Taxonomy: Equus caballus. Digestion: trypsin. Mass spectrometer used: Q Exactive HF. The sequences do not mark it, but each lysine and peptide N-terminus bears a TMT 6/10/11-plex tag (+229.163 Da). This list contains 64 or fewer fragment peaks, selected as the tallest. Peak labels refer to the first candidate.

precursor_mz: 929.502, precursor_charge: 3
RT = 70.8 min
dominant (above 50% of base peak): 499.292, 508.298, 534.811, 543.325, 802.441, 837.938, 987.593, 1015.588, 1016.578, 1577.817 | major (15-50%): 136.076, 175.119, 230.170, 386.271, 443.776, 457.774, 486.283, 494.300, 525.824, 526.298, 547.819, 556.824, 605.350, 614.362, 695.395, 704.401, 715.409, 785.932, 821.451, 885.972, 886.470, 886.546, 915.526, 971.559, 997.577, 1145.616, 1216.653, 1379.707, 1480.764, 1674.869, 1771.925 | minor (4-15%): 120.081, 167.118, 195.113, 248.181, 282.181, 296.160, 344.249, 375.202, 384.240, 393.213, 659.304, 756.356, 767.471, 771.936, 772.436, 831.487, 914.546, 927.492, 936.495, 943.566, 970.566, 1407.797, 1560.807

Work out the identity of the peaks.
| m/z | ion |
|---|---|
| 175.12 | y1 +R |
| 543.33 | y5 |
| 614.36 | y6 +A |
| 715.41 | y7 +T |
| 802.44 | y8 +S |
| 915.53 | y9 +L |
| 1016.58 | y10 +T |
| 1145.62 | y11 +E |
| 1216.65 | y12 +A |
| 1379.71 | y13 +Y |
| 1480.76 | y14 +T |
| 1577.82 | y15 +P |
| 1674.87 | y16 +P |
| 837.94 | y16²⁺ |
| 1771.93 | y17 +P |
| 886.47 | y17²⁺ |
| 386.27 | b1 +R |
| 767.47 | b5 |
| 384.24 | b5²⁺ |
| 914.55 | b6 +F |
| 457.77 | b6²⁺ |
| 1015.59 | b7 +T |
| 508.30 | b7²⁺ |
| 556.82 | b8²⁺ +P |
| 605.35 | b9²⁺ +P |
| 1407.80 | b11 +PT |
| 704.40 | b11²⁺ |
| 785.93 | b12²⁺ +Y |
| 821.45 | b13²⁺ +A |
| 885.97 | b14²⁺ +E |
| 936.50 | b15²⁺ +T |
| 526.30 | y5-NH3 |
| 393.21 | y8-NH3²⁺ |
| 997.58 | b7-H2O |
| 499.29 | b7-H2O²⁺ |
| 547.82 | b8-H2O²⁺ |
| 695.40 | b11-H2O²⁺ |
| 927.49 | b15-H2O²⁺ |
| 886.55 | a6 |
| 987.59 | a7 |
| 167.12 | internal PP-CO |
| 195.11 | internal PP |
| 282.18 | internal APL |
| 296.16 | internal TPP |
| 659.30 | internal PPTYAE |
| 120.08 | imm F |
| 136.08 | imm Y |
| 230.17 | intact tag |

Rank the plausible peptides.
RPLGNFTPPPTYAETLSTAPLASR
Assignment confidence: 99%

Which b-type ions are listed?
b1, b5, b6, b7, b8, b9, b11, b12, b13, b14 and b15.

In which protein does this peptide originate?
Synaptopodin (SYNPO, A0A3Q2HD71), residues 553 to 576.

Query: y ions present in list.
y1, y5, y6, y7, y8, y9, y10, y11, y12, y13, y14, y15, y16 and y17.